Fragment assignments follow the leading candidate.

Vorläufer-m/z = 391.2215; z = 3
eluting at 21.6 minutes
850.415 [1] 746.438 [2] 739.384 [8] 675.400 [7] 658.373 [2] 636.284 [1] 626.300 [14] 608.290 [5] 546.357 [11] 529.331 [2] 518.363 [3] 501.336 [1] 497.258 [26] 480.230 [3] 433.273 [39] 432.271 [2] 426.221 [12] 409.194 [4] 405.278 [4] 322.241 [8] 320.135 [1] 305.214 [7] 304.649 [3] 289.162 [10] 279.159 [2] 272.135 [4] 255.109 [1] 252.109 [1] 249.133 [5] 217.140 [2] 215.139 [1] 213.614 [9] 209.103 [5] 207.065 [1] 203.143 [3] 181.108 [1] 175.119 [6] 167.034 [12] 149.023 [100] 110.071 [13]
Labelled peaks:
ion	m/z
imm H	110.071
y1	175.119
internal AH-28	181.108
internal AH	209.103
y3^2	213.614
y4^2	249.133
internal HN	252.109
y2-17	272.135
y2	289.162
y5-18^2	304.649
cleaved tag	305.214
a1	405.278
y3-17	409.194
y3	426.221
b1	433.273
y4-17	480.230
y4	497.258
a2	518.363
b2-17	529.331
b2	546.357
y5-18	608.290
y5	626.300
b3-17	658.373
b3	675.400
y6	739.384
b4	746.438
First choice: (tmtpro)-QLEAHNR
Reliability: 99%
Calculated monoisotopic mass: 1170.6430 Da; Mass error: -0.3 ppm; Bond coverage: 6 of 6; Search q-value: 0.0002

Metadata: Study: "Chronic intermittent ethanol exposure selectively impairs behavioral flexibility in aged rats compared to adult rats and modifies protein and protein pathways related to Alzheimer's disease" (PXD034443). The material is from Rattus norvegicus. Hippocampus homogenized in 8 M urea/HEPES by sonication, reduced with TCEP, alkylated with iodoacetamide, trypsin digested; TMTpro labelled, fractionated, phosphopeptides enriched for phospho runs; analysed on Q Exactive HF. The sample was digested using trypsin. The instrument was Q Exactive HF.